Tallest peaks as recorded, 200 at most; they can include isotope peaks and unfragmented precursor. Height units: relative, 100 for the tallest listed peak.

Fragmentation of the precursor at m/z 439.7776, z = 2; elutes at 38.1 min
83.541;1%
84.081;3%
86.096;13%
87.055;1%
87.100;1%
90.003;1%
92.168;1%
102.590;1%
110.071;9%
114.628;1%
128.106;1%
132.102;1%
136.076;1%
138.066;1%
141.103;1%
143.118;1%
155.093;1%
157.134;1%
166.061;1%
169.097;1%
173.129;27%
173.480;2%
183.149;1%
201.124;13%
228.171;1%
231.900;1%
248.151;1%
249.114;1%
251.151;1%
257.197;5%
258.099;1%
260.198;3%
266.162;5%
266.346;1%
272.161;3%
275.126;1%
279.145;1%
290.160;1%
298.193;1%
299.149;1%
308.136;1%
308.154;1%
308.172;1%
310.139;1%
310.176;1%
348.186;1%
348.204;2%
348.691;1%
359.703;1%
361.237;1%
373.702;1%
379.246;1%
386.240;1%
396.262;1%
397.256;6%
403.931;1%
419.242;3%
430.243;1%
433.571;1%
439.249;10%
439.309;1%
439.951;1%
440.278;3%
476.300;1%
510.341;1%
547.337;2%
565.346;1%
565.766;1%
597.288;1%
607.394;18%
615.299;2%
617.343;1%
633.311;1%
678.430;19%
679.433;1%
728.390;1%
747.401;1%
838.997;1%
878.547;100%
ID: SLAPIHKL (prob. 0.99)
Formula: C41H71N11O10 | Precursor mass error: +2.4 ppm | Matched intensity: 80% | Bonds covered: 7 of 7 | Protein: CDK-activating kinase assembly factor MAT1 (MNAT1, P51948) | Location: 234-241 | Precursor neutral mass: 877.541 Da
Annotation:
ion	m/z
precursor+	878.547
a2+	173.129
y6+	678.430
y5+	607.394
b2+	201.124
imm(L/I)	86.096
imm(H)	110.071
y3+	397.256
internal HK	266.162
imm(K-NH3)	84.081
b3+	272.161
y2+	260.198
internal APIH	419.242
internal PIH	348.204
y1+	132.102
internal PIHK	476.300
internal IH	251.151
y4+	510.341
internal AP-CO	141.103
internal AP	169.097
y3-H2O+	379.246
y7++	396.262
imm(L/I) isotope	87.100
y6+ isotope	679.433

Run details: The biological source of the sample is Homo sapiens. Experimental condition: run type: fraction series; strain: SK-N-MC expressing HLA-A*02:01; material: cells; health: Ewing sarcoma; treatment: untreated; extract: HLA class I peptides (bb7.2 immunoprecipitation); fraction: 8. No enzymatic digestion preceded the measurement of these peptides. The instrument in this experiment was Orbitrap Fusion.